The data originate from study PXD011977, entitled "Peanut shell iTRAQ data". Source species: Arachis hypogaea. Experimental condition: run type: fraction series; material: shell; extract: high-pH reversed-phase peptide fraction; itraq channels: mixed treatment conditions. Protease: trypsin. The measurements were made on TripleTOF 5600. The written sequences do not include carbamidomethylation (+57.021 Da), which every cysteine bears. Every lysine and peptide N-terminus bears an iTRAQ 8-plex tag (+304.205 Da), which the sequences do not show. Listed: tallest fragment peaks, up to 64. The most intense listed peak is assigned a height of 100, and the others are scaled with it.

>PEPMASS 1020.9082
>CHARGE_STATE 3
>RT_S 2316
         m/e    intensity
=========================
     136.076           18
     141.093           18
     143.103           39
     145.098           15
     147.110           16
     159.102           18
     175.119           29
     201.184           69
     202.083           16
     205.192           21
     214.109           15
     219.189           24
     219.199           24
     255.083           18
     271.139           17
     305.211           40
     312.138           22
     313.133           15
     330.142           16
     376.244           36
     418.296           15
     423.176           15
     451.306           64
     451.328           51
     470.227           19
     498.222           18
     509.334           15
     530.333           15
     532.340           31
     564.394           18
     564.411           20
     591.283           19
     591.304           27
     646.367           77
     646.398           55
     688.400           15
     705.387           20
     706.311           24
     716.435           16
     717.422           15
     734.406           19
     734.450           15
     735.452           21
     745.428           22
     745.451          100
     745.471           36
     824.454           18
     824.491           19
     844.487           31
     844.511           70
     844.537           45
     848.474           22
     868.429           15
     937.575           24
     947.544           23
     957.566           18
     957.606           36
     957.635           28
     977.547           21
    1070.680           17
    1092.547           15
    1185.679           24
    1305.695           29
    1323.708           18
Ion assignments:
564.39	y2+ +IK
824.49	y4+ +EM
937.58	y5+ +L
376.24	b1+ +A
532.34	b3+ +GV
745.45	b5+ +NV
844.51	b6+ +V
957.61	b7+ +I
1070.68	b8+ +L
1305.70	y21-H2O++
271.14	internal GVN
136.08	immonium Y
305.21	cleaved tag
Leading candidate: AGVNVVILDSSQGNSSYQLEMIK
Conf.: probable
Mods: only the fixed ones
Molecular formula: C119[13C]14H222N34[15N]2O43S
Theoretical neutral mass: 3059.6423 Da
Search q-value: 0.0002